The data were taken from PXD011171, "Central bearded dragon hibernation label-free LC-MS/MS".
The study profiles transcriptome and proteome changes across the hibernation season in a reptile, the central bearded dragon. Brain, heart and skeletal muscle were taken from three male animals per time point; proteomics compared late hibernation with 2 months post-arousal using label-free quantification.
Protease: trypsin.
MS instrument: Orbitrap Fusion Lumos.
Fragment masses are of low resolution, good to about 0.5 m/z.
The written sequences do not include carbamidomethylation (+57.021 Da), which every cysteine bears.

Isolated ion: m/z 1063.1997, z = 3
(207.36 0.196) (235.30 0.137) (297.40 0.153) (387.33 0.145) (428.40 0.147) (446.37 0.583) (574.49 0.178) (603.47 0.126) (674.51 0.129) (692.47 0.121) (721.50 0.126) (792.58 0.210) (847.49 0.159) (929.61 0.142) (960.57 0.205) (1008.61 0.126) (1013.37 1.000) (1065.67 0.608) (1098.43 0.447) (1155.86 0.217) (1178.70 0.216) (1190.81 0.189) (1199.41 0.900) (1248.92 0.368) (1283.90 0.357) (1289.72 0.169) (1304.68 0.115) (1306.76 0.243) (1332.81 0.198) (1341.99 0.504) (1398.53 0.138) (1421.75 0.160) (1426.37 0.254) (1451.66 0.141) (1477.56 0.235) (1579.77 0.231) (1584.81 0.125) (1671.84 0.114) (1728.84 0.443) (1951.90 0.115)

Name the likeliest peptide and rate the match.
AYTGLDAVSDGLPAKGSYDQIGSEAFKPTTK, 0.99

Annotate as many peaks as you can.
235.30 = b2 | 428.40 = y4-18 | 446.37 = y4 | 574.49 = y5 | 692.47 = b7 | 721.50 = y6 | 792.58 = y7 | 1008.61 = y9 | 1013.37 = y19^2 | 1065.67 = y10 | 1098.43 = y21^2 | 1155.86 = y22^2 | 1178.70 = y11 | 1199.41 = y23^2 | 1248.92 = y24^2 | 1283.90 = y25^2 | 1289.72 = y12-17 | 1306.76 = y12 | 1332.81 = y26-18^2 | 1341.99 = y26^2 | 1398.53 = y27^2 | 1421.75 = y13 | 1477.56 = y29^2 | 1584.81 = y14 | 1671.84 = y15 | 1728.84 = y16

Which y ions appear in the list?
y4, y5, y6, y7, y9, y10, y11, y12, y13, y14, y15, y16, y19, y21, y22, y23, y24, y25, y26, y27 and y29.

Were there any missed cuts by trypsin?
Missed cleavages: 1; C-terminal to K15.